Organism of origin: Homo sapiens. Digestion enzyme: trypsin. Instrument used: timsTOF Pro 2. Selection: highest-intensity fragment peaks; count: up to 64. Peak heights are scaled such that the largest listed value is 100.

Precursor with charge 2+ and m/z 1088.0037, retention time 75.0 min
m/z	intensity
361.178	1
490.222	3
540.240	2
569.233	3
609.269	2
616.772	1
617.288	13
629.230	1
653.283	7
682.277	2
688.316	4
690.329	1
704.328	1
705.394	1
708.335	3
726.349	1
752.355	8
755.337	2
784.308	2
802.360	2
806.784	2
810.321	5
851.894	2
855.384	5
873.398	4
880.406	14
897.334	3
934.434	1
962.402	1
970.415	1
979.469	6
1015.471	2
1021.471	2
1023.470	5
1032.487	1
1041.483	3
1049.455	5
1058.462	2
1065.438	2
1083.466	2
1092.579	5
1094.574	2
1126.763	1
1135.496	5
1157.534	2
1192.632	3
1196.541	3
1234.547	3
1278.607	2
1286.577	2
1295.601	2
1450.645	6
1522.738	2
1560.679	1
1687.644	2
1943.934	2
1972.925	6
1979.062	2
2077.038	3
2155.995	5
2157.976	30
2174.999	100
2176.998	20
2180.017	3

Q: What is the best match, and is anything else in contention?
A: TTYSDNQSSVLVQVYEGER (99%)

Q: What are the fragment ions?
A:
| m/z | ion |
|---|---|
| 361.18 | y3+ |
| 490.22 | y4+ |
| 653.28 | y5+ |
| 682.28 | b6+ |
| 752.36 | y6+ |
| 810.32 | b7+ |
| 880.41 | y7+ |
| 979.47 | y8+ |
| 1065.44 | b10-H2O+ |
| 1083.47 | b10+ |
| 1092.58 | y9+ |
| 1196.54 | b11+ |
| 1278.61 | b12-NH3+ |
| 1295.60 | b12+ |
| 1522.74 | b14+ |
| 1972.93 | y17+ |
| 2175.00 | precursor+ |

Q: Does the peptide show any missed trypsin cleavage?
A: Missed sites: 0.

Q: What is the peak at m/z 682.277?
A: Ion b6+ is the peak at m/z 682.277: the first 6 residues (TTYSDN), charge 1+.